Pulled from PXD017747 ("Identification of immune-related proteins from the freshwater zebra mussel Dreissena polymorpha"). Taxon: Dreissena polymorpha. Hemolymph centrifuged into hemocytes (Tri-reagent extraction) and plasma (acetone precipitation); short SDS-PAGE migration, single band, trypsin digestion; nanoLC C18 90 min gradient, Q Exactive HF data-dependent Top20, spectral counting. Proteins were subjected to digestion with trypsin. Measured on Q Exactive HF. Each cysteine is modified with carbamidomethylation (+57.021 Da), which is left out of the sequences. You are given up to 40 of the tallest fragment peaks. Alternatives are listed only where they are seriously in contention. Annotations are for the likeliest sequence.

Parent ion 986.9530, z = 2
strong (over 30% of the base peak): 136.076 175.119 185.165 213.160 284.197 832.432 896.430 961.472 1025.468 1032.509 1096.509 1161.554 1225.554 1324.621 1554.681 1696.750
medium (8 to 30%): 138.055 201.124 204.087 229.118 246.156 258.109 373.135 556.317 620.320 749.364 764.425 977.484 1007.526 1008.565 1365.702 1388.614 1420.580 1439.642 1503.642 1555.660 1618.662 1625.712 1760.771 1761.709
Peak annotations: y1 +R = 175.119 | y2 +A = 246.156 | y5 +M(+15.99)NL = 620.320 | y6 +E = 749.364 | y7 +F = 896.430 | y8 +E = 1025.468 | y9 +A = 1096.509 | y10 +E = 1225.554 | y11 +Y = 1388.614 | y12 +D = 1503.642 | y13 +D = 1618.662 | b2 +IV = 213.160 | b3 +A = 284.197 | y5-CH4SO = 556.317 | y7-CH4SO = 832.432 | y8-CH4SO = 961.472 | y9-CH4SO = 1032.509 | y10-CH4SO = 1161.554 | y11-CH4SO = 1324.621 | y12-CH4SO = 1439.642 | y14-CH4SO = 1625.712 | y15-CH4SO = 1696.750 | a2 = 185.165 | int(AAD) = 258.109 | int(AADD) = 373.135 | immonium Y = 136.076
ID: IVAADDYEAEFEM(+15.99)NLAR, secure
Mods: oxidation on M13; Molecular formula: C85H129N21O31S; Explained intensity: 79%; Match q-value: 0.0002; Residues whose order the peaks leave open: I1-V2, M13-L15